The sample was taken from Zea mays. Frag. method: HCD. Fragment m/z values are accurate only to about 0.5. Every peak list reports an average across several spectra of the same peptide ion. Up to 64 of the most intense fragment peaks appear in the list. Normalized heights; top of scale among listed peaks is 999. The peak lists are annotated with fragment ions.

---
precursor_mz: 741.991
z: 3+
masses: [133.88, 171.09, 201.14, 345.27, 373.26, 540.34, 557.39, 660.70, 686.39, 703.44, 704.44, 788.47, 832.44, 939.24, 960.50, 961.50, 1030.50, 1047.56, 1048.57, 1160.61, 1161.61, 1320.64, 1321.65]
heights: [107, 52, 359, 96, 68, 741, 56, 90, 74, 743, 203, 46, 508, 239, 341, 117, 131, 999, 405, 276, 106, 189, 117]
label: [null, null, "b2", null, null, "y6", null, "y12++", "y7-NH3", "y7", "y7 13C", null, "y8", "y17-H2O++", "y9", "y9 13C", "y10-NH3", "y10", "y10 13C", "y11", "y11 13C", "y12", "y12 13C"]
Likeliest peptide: SLEQEDTTC[+57.0215]ISQEYGGGGHR, 90%
Modified residues: carbamidomethylation on C9
Chemical formula: C89H138N28O37S
Cleavages seen: 8 of 19